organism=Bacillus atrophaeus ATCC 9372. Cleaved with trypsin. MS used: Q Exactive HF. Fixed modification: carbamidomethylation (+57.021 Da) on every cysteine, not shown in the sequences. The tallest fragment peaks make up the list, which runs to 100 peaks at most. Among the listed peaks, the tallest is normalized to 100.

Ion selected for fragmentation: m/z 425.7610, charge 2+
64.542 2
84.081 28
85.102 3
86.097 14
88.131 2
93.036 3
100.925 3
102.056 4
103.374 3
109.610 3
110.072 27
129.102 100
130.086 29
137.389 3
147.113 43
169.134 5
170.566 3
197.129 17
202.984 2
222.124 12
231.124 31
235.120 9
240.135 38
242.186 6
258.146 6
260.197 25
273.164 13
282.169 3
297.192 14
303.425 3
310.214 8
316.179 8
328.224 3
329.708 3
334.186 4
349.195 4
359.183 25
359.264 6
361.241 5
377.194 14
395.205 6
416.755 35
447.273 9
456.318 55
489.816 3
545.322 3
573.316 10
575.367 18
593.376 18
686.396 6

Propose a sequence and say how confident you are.
1. EKHPVIK 99%

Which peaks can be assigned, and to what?
84.081 imm. K-17 | 86.097 imm. L/I | 102.056 a1 | 110.072 imm. H | 129.102 y1-18 | 130.086 y1-17 | 147.113 y1 | 169.134 int PV-28 | 197.129 int PV | 235.120 int HP | 240.135 b2-18 | 242.186 y2-18 | 258.146 b2 | 260.197 y2 | 297.192 y5^2 | 310.214 int PVI | 334.186 int HPV | 359.264 y3 | 361.241 y6^2 | 377.194 b3-18 | 395.205 b3 | 416.755 p-18^2 | 447.273 int HPVI | 456.318 y4 | 573.316 b5-18 | 593.376 y5 | 686.396 b6-18

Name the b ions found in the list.
b2 and b3.

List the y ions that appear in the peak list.
y1, y2, y3, y4, y5 and y6.

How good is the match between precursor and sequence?
+0.2 ppm, based on a calculated m/z of 425.7609.

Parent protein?
Oxalate decarboxylase (BATR1942_14555, A0ABN3ZFJ5), residues 374 to 380.